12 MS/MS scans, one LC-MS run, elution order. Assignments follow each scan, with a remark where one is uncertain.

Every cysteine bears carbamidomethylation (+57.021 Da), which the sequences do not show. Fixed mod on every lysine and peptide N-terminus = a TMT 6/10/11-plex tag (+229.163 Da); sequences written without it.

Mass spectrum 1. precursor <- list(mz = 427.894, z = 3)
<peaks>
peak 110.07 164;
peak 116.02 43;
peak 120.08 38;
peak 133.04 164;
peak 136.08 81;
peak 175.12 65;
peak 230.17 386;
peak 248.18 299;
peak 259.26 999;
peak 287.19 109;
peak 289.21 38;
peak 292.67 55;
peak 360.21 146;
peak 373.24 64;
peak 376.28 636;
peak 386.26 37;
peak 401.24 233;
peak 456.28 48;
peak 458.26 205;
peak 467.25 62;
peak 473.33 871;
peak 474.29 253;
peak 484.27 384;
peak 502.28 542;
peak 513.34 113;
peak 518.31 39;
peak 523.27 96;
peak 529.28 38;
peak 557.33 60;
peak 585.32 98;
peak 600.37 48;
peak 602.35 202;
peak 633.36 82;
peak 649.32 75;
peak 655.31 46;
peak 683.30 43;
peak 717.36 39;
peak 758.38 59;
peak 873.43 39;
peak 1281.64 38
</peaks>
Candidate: GNTM[+15.9949]CPK, 0.99
Peak identities: 376.28 y1, 473.33 y2, 633.36 y3, 287.19 b1, 401.24 b2, 502.28 b3, 649.32 b4, 484.27 b3-H2O, 585.32 b4-CH4SO, 373.24 a2, 474.29 a3, 133.04 Imm-C(cam), 230.17 cleaved tag

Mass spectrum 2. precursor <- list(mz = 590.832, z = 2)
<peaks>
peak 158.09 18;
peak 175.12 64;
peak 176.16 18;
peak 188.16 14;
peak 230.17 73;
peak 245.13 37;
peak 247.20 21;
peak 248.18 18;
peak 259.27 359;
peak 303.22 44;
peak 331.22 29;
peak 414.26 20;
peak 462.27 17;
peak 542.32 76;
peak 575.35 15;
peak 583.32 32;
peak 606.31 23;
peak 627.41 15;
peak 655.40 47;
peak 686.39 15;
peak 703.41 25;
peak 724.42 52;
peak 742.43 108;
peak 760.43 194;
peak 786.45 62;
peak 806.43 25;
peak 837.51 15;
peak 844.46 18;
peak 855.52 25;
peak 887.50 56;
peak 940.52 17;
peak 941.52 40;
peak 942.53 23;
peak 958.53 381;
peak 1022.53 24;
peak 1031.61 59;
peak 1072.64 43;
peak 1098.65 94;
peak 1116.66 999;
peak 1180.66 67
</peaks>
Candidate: TM[+15.9949]QLSISR, 0.90
Peak identities: 175.12 y1, 462.27 y4, 575.35 y5, 703.41 y6, 331.22 b1, 606.31 b3, 806.43 b5, 158.09 y1-NH3, 245.13 y2-NH3, 686.39 y6-NH3, 786.45 y7-CH4SO, 414.26 b2-CH4SO, 542.32 b3-CH4SO, 655.40 b4-CH4SO, 742.43 b5-CH4SO, 855.52 b6-CH4SO, 303.22 a1, 1180.66 precursor, 230.17 cleaved tag

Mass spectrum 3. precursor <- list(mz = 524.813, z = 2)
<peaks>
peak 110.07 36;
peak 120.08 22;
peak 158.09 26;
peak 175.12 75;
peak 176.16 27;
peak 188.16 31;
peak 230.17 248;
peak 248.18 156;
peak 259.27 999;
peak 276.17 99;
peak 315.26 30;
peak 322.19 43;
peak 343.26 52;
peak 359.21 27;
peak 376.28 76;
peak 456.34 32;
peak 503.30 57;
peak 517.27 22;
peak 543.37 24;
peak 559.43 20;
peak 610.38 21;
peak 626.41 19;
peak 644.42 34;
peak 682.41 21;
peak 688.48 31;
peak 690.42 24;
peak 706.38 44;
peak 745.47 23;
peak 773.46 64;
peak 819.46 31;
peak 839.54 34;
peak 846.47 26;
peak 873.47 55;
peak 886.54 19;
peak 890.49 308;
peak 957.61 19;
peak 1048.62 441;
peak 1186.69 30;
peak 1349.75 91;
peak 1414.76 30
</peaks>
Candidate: LISTETR, 0.90
Peak identities: 175.12 y1, 276.17 y2, 706.38 y6, 343.26 b1, 456.34 b2, 543.37 b3, 644.42 b4, 773.46 b5, 158.09 y1-NH3, 626.41 b4-H2O, 315.26 a1, 745.47 a5, 1048.62 precursor, 230.17 cleaved tag

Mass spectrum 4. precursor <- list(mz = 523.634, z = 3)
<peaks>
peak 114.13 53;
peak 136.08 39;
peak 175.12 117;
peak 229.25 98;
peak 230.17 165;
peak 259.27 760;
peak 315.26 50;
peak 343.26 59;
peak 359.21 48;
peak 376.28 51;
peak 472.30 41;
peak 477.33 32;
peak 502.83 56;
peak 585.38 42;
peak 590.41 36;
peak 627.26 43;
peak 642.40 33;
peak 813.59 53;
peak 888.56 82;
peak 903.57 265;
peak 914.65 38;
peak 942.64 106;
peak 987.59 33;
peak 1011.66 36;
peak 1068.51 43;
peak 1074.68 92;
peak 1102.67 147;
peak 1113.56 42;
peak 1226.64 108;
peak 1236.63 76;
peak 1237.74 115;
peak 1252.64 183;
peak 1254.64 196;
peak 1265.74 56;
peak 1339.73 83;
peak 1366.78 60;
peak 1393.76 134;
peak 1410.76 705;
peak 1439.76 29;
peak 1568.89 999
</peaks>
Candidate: IIKECYER, 0.99
Peak identities: 175.12 y1, 627.26 y4, 1113.56 y6, 1226.64 y7, 343.26 b1, 813.59 b3, 942.64 b4, 1102.67 b5, 1265.74 b6, 315.26 a1, 914.65 a4, 1074.68 a5, 1237.74 a6, 1568.89 precursor, 136.08 Imm-Y, 230.17 cleaved tag

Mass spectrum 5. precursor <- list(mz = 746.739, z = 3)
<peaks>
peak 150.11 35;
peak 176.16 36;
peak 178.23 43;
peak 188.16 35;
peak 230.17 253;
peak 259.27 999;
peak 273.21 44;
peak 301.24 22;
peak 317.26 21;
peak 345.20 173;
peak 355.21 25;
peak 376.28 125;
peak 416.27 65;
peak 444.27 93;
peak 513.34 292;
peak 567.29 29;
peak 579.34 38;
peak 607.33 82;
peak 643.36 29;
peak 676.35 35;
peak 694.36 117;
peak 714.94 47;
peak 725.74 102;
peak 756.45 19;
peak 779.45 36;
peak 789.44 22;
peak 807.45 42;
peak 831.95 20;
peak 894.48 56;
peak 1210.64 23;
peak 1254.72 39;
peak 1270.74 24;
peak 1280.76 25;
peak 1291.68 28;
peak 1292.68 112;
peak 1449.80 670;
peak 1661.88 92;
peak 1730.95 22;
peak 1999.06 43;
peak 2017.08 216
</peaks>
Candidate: DVYSISM[+15.9949]KDPDHK, 0.99
Peak identities: 376.28 y1, 513.34 y2, 345.20 b1, 444.27 b2, 607.33 b3, 694.36 b4, 807.45 b5, 894.48 b6, 1730.95 y11-CH4SO, 676.35 b4-H2O, 789.44 b5-H2O, 1449.80 b9-CH4SO, 1661.88 b11-CH4SO, 416.27 a2, 579.34 a3, 779.45 a5, 230.17 cleaved tag

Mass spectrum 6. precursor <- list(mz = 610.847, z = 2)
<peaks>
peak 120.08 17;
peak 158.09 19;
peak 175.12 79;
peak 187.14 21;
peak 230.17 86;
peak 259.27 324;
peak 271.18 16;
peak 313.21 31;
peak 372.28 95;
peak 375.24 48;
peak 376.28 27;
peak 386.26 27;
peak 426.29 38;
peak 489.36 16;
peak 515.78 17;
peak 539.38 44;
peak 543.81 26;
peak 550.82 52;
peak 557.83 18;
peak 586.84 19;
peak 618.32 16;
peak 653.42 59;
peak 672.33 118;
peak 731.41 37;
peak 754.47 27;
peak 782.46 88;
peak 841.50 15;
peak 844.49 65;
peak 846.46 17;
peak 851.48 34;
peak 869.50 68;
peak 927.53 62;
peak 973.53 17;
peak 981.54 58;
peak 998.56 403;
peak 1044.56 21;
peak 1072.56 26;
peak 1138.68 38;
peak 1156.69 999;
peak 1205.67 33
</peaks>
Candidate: M[+15.9949]ILNESLR, 0.90
Peak identities: 175.12 y1, 375.24 y3, 618.32 y5, 731.41 y6, 844.49 y7, 846.46 b5, 158.09 y1-NH3, 271.18 y2-NH3, 426.29 b2-CH4SO, 539.38 b3-CH4SO, 653.42 b4-CH4SO, 782.46 b5-CH4SO, 869.50 b6-CH4SO, 230.17 cleaved tag

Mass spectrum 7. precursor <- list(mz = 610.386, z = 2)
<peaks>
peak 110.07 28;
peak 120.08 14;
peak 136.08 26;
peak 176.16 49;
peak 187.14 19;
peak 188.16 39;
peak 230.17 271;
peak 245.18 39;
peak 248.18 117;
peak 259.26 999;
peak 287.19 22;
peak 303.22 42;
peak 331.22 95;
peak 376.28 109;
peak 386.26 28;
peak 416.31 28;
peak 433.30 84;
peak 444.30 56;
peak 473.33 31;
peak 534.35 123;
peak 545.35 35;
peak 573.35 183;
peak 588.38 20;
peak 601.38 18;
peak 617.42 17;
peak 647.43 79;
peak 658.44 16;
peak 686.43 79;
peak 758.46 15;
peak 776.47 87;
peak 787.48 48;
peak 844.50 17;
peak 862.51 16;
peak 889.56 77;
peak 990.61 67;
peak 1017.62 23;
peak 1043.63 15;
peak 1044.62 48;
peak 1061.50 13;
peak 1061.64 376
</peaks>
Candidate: TIEITGK, 0.99
Peak identities: 376.28 y1, 433.30 y2, 534.35 y3, 647.43 y4, 776.47 y5, 889.56 y6, 331.22 b1, 444.30 b2, 573.35 b3, 686.43 b4, 787.48 b5, 844.50 b6, 758.46 y5-H2O, 303.22 a1, 416.31 a2, 545.35 a3, 658.44 a4, 601.38 precursor-H2O++, 230.17 cleaved tag

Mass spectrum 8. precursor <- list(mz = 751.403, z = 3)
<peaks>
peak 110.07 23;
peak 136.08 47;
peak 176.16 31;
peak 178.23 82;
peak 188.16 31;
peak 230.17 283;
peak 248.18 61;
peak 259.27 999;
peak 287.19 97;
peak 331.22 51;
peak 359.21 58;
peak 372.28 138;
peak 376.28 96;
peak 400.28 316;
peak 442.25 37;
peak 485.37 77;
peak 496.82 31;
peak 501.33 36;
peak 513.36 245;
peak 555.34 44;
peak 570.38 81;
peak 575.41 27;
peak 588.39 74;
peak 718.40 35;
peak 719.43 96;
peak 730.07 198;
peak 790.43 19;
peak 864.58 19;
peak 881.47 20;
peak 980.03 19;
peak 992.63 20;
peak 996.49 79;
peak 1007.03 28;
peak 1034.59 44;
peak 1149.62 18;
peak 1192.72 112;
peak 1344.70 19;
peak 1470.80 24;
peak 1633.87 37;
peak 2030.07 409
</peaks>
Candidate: EM[+15.9949]IYYDAEQMKK, 0.90
Peak identities: 376.28 y1, 864.58 y3, 992.63 y4, 496.82 y4++, 1192.72 y6, 1470.80 y8, 1633.87 y9, 359.21 b1, 442.25 b2-CH4SO, 555.34 b3-CH4SO, 718.40 b4-CH4SO, 996.49 b6-CH4SO, 331.22 a1, 730.07 precursor-CH4SO+++, 136.08 Imm-Y, 230.17 cleaved tag

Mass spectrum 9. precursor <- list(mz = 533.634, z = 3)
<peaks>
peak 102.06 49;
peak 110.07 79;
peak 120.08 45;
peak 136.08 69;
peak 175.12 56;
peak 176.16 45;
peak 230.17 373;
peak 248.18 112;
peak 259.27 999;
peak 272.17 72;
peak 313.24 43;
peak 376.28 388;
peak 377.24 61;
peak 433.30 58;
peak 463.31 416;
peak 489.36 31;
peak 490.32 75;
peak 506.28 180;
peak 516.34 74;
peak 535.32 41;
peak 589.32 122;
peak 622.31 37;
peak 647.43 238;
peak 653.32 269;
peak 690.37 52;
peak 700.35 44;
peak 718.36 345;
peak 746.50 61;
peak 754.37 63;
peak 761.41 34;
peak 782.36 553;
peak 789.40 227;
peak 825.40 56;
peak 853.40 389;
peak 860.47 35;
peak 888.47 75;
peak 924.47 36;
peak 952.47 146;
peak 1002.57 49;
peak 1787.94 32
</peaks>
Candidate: FEM[+15.9949]EAVLASK, 0.99
Peak identities: 376.28 y1, 463.31 y2, 647.43 y4, 746.50 y5, 377.24 b1, 506.28 b2, 653.32 b3, 782.36 b4, 853.40 b5, 952.47 b6, 516.34 y3-H2O, 589.32 b3-CH4SO, 718.36 b4-CH4SO, 789.40 b5-CH4SO, 888.47 b6-CH4SO, 754.37 a4, 825.40 a5, 924.47 a6, 102.06 Imm-E, 120.08 Imm-F, 230.17 cleaved tag

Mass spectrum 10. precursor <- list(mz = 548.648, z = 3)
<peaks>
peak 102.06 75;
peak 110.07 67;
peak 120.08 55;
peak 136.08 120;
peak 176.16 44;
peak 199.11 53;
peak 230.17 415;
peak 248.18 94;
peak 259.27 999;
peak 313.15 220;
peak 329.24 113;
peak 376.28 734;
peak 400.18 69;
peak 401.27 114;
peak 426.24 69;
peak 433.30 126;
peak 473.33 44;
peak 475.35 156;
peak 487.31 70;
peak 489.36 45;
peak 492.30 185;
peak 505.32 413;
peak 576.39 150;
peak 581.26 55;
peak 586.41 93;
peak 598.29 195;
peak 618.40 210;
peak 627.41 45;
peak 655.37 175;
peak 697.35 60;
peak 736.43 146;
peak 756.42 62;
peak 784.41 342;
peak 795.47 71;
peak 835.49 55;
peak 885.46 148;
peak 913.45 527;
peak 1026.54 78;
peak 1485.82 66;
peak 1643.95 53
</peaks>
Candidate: VYYEELLEK, 0.99
Peak identities: 376.28 y1, 505.32 y2, 618.40 y3, 329.24 b1, 492.30 b2, 655.37 b3, 784.41 b4, 913.45 b5, 1026.54 b6, 487.31 y2-H2O, 756.42 a4, 885.46 a5, 102.06 Imm-E, 136.08 Imm-Y, 230.17 cleaved tag

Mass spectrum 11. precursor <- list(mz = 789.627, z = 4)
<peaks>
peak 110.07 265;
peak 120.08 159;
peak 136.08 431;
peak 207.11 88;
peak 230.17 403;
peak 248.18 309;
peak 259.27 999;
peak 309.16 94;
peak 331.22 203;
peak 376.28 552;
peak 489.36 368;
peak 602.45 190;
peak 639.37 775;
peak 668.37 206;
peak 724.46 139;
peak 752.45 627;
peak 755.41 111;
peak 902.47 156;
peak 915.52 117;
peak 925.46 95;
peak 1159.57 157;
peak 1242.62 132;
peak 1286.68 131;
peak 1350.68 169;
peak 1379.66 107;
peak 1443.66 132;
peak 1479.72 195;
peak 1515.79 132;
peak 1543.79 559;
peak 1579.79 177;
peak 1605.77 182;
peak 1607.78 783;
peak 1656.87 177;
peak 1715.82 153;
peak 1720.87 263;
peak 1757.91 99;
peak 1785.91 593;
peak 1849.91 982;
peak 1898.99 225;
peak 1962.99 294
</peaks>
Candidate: TPPNLYMTFQPEHM[+15.9949]EQFSPM[+15.9949]EALR, 0.30; TPPNLYM[+15.9949]TFQPEHM[+15.9949]EQFSPMEALR, 0.15; TPPNLYM[+15.9949]TFQPEHMEQFSPM[+15.9949]EALR, 0.15
The site of the modification is ambiguous.
Peak identities, assuming the first: 331.22 b1, 639.37 b4, 752.45 b5, 915.52 b6, 309.16 y5-H2O++, 668.37 y6-CH4SO, 755.41 y7-CH4SO, 902.47 y8-CH4SO, 1159.57 y10-CH4SO, 724.46 a5, 110.07 Imm-H, 120.08 Imm-F, 136.08 Imm-Y, 230.17 cleaved tag

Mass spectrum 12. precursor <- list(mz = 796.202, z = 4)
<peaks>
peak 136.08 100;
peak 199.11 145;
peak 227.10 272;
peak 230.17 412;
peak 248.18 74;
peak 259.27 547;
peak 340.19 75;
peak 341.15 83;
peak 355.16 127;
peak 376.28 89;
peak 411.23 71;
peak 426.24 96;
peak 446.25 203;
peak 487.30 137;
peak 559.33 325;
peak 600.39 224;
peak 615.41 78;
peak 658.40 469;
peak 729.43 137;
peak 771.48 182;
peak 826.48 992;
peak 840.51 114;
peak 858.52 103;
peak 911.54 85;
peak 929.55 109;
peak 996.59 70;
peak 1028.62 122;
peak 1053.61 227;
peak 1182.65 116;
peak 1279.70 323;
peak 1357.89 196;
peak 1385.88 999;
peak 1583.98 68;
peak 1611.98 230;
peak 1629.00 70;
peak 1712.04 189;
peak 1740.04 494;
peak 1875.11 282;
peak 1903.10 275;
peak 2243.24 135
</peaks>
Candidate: SEIVISAVKPEQYPEGGLPEIALAGR, 0.99
Peak identities: 487.30 y5, 600.39 y6, 729.43 y7, 826.48 y8, 996.59 y10, 1053.61 y11, 1182.65 y12, 1279.70 y13, 446.25 b2, 559.33 b3, 658.40 b4, 771.48 b5, 858.52 b6, 929.55 b7, 1028.62 b8, 1385.88 b9, 1611.98 b11, 1740.04 b12, 1903.10 b13, 2243.24 b17, 840.51 b6-H2O, 911.54 b7-H2O, 1357.89 a9, 1583.98 a11, 1712.04 a12, 1875.11 a13, 199.11 internal PE-CO, 227.10 internal PE, 340.19 internal LPE, 341.15 internal PEGG, 355.16 internal PEQ, 411.23 internal PEIA, 615.41 internal SAVK, 136.08 Imm-Y, 230.17 cleaved tag

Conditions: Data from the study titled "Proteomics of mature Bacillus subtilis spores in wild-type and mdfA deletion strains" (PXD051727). Organism: Bacillus subtilis PY79. Sample details: strain: PY79; material: mature spores; extract: high pH reversed-phase peptide fraction; fraction: 4. Digested with trypsin. For these measurements the instrument was Orbitrap Fusion.